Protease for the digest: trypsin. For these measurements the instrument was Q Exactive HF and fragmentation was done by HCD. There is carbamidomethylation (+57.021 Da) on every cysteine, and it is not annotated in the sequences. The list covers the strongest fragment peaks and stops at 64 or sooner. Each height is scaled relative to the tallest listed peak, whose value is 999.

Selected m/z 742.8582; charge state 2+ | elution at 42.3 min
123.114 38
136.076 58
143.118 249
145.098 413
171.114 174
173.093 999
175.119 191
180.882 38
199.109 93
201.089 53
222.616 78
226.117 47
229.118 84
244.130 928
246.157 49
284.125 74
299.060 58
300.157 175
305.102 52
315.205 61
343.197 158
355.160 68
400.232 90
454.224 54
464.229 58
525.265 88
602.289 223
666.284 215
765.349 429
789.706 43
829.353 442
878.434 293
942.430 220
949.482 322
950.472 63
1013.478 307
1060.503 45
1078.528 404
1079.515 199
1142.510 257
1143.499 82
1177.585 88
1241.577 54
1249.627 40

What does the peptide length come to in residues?
A total of 14 residues.

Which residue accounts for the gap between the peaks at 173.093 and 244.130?
Observed 71.037, residue mass 71.037, matched to alanine (A).

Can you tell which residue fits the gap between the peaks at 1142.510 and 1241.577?
Difference 99.067, in line with valine (V) (residue mass 99.068).

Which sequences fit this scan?
TAAVEALYSDM[Oxidation]AAR
Estimated confidence: 99%

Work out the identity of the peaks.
{"173.09": "b(2)", "244.13": "b(3)", "829.35": "y(7)", "765.35": "y(7)-CH4SO", "145.10": "a(2)", "1013.48": "y(9)", "878.43": "y(8)-CH4SO", "1142.51": "y(10)", "143.12": "int(AV-CO)", "602.29": "y(6)-CH4SO", "942.43": "y(8)", "666.28": "y(6)", "175.12": "y(1)", "300.16": "int(AVE)", "171.11": "int(AV)", "343.20": "b(4)", "400.23": "y(4)-CH4SO", "525.27": "b(6)-H2O", "1177.59": "y(11)-CH4SO", "229.12": "int(VE)", "315.21": "a(4)", "136.08": "Imm-Y", "464.23": "y(4)", "1241.58": "y(11)", "454.22": "b(5)-H2O", "201.09": "int(EA)", "246.16": "y(2)", "226.12": "b(3)-H2O"}

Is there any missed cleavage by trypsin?
No.

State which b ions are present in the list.
b2, b3 and b4.

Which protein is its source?
60S ribosomal protein L20 (SMACR_04642, A0A8S8ZD50), residues 74 to 87.

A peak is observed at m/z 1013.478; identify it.
Ion: y(9). m/z: 1013.478. Corresponds to the last 9 residues (ALYSDMAAR), charge 1+.